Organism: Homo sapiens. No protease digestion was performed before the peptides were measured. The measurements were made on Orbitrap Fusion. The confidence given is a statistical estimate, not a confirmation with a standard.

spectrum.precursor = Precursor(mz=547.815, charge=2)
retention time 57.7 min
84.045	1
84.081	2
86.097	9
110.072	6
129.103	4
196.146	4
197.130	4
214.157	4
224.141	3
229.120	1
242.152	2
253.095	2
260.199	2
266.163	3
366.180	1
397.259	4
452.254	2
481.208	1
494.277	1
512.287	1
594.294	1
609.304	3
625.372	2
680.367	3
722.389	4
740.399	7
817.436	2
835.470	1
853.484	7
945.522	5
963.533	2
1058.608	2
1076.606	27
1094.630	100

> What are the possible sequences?
QLIDLDHKL (0.99)

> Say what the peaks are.
y2 260.199
y3 397.259
y4 512.287
y5 625.372
y6 740.399
y7 853.484
b2 242.152
b8 963.533
y4-H2O 494.277
y6-H2O 722.389
y7-H2O 835.470
b2-H2O 224.141
b4-H2O 452.254
b6-H2O 680.367
b8-H2O 945.522
a2 214.157
precursor 1094.630
int(LDH) 366.180
int(DLDH) 481.208
Imm-Q-NH3 84.045
Imm-K-NH3 84.081
Imm-L/I 86.097
Imm-H 110.072